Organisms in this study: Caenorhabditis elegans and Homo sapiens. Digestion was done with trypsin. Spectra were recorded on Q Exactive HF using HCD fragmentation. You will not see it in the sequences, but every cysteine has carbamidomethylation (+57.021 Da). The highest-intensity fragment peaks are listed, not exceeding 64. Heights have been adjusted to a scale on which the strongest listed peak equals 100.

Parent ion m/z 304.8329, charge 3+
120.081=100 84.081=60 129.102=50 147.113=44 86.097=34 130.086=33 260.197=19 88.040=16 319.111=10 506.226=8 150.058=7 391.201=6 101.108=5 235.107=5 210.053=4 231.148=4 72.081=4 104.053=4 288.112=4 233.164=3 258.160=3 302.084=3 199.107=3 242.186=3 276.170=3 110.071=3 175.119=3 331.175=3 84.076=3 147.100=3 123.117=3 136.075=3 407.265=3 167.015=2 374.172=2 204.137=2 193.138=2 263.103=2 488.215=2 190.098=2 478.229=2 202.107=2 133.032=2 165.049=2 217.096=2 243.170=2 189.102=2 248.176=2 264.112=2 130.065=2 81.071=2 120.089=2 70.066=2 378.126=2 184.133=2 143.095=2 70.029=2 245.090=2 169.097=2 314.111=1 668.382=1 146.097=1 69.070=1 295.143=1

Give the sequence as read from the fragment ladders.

The precursor ion at m/z 304.8329 carries charge 3+, so its neutral mass is 911.477 Da.

y ladder, starting at 19.018 for water plus a proton, read from the C-terminus:
y1 147.113: +128.095 = K
y2 260.197: +113.084 = L/I
y3 407.265: +147.068 = F
From the last y ion up to MH+: 505.22 = an unread stretch

b series (read from the N-terminus; start 1.007, a proton):
b2 276.170: +275.163 = tentatively F + K, order unknown
b3 391.201: +115.031 = D
b4 506.226: +115.025 = D
Last b -> MH+ - H2O (whole peptide): 388.25 = an unread stretch

Together the steps give [275.163]DDFLK, with each open stretch written as its mass. L = Leu or Ile.

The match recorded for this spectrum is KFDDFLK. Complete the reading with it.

275.163: KF, 275.163 by calculation
Peptide mass: 911.475 Da (calculated).

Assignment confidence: 0.98
Matched peaks: immonium K-NH3 = 84.08, immonium L/I = 86.10, immonium D = 88.04, a1 = 101.11, immonium F = 120.08, y1-H2O = 129.10, y1-NH3 = 130.09, y1 = 147.11, y3++ = 204.14, int(FD-CO) = 235.11, y2-H2O = 242.19, y2-NH3 = 243.17, a2 = 248.18, b2-H2O = 258.16, y2 = 260.20, int(FD) = 263.10, b2 = 276.17, b3-NH3 = 374.17, b3 = 391.20, y3 = 407.27, a4 = 478.23, b4-H2O = 488.22, b4 = 506.23